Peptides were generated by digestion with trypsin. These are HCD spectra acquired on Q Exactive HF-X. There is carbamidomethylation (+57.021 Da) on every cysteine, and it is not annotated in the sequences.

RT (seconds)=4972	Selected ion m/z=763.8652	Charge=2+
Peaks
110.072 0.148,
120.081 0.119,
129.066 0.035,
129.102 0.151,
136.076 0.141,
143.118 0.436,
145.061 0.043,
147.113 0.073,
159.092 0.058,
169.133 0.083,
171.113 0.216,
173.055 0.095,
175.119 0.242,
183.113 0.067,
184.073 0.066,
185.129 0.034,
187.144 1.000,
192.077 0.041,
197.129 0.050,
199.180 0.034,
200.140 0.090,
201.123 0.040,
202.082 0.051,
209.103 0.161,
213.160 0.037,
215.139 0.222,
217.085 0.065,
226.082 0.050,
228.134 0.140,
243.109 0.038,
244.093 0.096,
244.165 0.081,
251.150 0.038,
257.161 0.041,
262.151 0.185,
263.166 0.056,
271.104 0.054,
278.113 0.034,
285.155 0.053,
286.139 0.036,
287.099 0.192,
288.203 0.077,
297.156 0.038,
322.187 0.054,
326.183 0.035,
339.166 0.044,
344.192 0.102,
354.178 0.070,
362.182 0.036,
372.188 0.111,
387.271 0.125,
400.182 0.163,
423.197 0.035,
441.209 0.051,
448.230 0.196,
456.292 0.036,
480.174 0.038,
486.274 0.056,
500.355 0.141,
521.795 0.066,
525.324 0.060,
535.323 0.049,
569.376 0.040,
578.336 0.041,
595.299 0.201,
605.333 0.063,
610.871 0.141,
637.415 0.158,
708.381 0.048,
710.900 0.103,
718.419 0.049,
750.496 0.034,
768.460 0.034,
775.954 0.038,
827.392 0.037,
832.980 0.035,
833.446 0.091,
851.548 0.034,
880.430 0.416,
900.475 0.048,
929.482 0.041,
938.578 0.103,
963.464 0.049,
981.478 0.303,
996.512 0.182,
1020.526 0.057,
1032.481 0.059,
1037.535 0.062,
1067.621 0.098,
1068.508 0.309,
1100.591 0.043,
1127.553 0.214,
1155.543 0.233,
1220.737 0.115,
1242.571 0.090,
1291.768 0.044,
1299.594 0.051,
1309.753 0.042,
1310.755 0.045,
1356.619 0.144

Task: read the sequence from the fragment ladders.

The precursor sits at m/z 763.8652 with charge 2+, so the neutral mass is 1525.716 Da.

y ladder, starting at 19.018 for water plus a proton, read from the C-terminus:
y1 175.119: +156.101 = R
y2 262.151: +87.032 = S
y3 448.230: +186.079 = W
y4 595.299: +147.069 = F
y5 708.381: +113.082 = L/I
y7 880.430: +172.049 = a gap that fits D + G (order open)
y8 981.478: +101.048 = T
y9 1068.508: +87.030 = S
y10 1155.543: +87.035 = S
y11 1242.571: +87.028 = S
y12 1299.594: +57.023 = G
y13 1356.619: +57.025 = G
The gap from the last y ion to the whole peptide (MH+) is 170.10, which corresponds to a gap that fits A + V, or G + L/I (order open)

The b-ion series, read from the N-terminus, with a start of 1.007 (one proton):
b2 171.113: +170.106 = a gap that fits A + V, or G + L/I (order open)
b3 228.134: +57.021 = G
b4 285.155: +57.021 = G
b5 372.188: +87.033 = S

These steps get as far as [170.106]GGSSST[172.049]LFWSR, leaving the gaps open. Any L could be I.

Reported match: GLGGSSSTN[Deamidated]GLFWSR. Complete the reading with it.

170.106: GL, 170.106 by calculation
172.049: N[Deamidated]G, 172.048 by calculation
The peptide's calculated mass is 1525.716 Da.

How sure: probable, 95%
Explained peaks: y1+ = 175.119; y2+ = 262.151; y3+ = 448.230; y4+ = 595.299; y5+ = 708.381; y7+ = 880.430; y8+ = 981.478; y9+ = 1068.508; y10+ = 1155.543; y11+ = 1242.571; y12+ = 1299.594; y13+ = 1356.619; b2+ = 171.113; b3+ = 228.134; b4+ = 285.155; b5+ = 372.188; y8-H2O+ = 963.464; b5-H2O+ = 354.178; b6-H2O+ = 441.209; a2+ = 143.118; a3+ = 200.140; a4+ = 257.161; a5+ = 344.192; int(GGS-H2O) = 184.073; int(GGS) = 202.082; int(N[Deamidated]GL) = 286.139; F immonium = 120.081; W immonium = 159.092